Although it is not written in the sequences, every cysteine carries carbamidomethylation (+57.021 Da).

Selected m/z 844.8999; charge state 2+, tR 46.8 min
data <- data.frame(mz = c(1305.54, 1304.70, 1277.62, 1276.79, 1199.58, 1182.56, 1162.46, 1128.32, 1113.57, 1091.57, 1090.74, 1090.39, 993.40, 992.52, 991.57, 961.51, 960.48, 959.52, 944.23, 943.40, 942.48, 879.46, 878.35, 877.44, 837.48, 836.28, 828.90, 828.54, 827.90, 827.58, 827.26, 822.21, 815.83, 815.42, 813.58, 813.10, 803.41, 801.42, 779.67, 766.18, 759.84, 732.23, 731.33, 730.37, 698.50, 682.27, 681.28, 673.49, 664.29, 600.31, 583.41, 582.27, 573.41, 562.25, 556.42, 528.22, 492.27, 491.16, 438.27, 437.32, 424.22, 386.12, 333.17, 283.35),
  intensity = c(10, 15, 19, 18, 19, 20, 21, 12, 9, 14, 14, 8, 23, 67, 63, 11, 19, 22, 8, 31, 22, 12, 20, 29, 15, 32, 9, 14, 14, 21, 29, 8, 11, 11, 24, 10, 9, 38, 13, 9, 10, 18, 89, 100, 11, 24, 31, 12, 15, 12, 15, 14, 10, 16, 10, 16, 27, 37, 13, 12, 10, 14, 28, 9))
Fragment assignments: y_3 +GTR 333.17; y_5 +SA 491.16; y_6 +A 562.25; y_8 +PA 730.37; y_9 +M[Oxidation] 877.44; y_10 +N 991.57; y_11 +V 1090.39; b_5 528.22; b_7 +AV 698.50; b_9 +NM[Oxidation] 959.52; b_6-NH3 582.27; b_7-NH3 681.28; b_9-NH3 942.48; a_4 or y_4-H2O 386.12; precursor-H2O 2+ 836.28; y_9 isotope 878.35
Candidate peptides:
1) GNLENAVNM[Oxidation]PAASAGTR, probability 0.99
Elemental formula: C67H113N23O26S | Calculated monoisotopic mass: 1687.7948 Da | Intensity explained: 35% | Bonds covered: 8 of 16 | From protein: AP-2 complex subunit alpha (AB1Y20_018415, A0AB34JRK4) | Location: 607-623 | Species: Prymnesium parvum | Residues whose order the peaks leave open: G1-N5, P10-A11, S13-A14, G15-R17

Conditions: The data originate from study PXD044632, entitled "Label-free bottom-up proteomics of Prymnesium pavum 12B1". Organism: Prymnesium parvum. enzyme=trypsin. Run on Orbitrap Fusion, fragmented with CID. Fragment masses are of low resolution, good to about 0.5 m/z.